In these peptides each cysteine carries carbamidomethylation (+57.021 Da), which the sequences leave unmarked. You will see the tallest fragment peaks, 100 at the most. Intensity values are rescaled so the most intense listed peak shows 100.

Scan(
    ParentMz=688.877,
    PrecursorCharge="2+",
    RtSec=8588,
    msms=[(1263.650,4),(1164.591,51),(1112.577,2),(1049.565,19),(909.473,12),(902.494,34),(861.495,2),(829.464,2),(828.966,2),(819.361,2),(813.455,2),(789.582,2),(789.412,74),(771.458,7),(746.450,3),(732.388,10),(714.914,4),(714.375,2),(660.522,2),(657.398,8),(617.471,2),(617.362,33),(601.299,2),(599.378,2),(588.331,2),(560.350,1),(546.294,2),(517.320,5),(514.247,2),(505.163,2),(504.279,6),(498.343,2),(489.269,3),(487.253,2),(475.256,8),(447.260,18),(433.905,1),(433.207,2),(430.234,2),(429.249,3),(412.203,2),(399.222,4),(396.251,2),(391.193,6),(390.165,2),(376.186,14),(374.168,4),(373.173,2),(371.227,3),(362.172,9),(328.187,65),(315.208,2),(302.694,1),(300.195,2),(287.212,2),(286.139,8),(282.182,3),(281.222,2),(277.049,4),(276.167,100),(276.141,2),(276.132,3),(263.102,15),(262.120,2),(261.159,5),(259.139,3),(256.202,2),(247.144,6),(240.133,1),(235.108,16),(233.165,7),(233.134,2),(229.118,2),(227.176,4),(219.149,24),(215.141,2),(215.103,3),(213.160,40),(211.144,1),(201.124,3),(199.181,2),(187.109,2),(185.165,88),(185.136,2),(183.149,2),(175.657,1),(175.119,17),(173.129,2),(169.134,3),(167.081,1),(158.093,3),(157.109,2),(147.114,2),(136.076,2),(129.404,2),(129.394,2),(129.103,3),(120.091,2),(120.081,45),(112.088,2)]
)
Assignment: LVDFIGDILDTR [very strong, 99%]
Molecular formula: C62H101N15O20; Cleavages seen: 11 of 11; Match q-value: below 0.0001; Source protein: Innexin-3 (inx-3, Q19746); Protein positions: 159-170; Taxon: Caenorhabditis elegans; Measured neutral mass: 1375.739 Da
Explained peaks: imm R-NH3 (112.088); imm F (120.081); y1-H2O (157.109); y1-NH3 (158.093); y1 (175.119); a2 (185.165); int(VD-CO) (187.109); int(IL-CO) (199.181); int(DI-CO) (201.124); b2 (213.160); int(VD) (215.103); int(IL) (227.176); int(DI) (229.118); int(FI-CO) (233.165); int(DF-CO) (235.108); y2-NH3 (259.139); int(FI) (261.159); int(DF) (263.102); y2 (276.167); int(IGD) (286.139); a3 (300.195); b3 (328.187); int(VDF) (362.172); y3-NH3 (374.168); int(DFI) (376.186); y3 (391.193); int(IGDI) (399.222); int(DFIG) (433.207); a4 (447.260); b4 (475.256); y4-NH3 (487.253); y4 (504.279); y5 (617.362); y6-H2O (714.375); y6 (732.388); y7 (789.412); y8 (902.494); y9 (1049.565); y10 (1164.591); y11 (1263.650)

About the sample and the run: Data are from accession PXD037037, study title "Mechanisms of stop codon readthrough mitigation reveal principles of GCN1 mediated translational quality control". Species in the dataset: Caenorhabditis elegans and Homo sapiens. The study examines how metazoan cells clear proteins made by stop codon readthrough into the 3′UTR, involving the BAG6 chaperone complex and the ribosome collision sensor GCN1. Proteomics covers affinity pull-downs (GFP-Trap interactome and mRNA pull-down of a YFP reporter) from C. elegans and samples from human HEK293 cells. For digestion, trypsin was used. Instrument and fragmentation method: Q Exactive HF, HCD.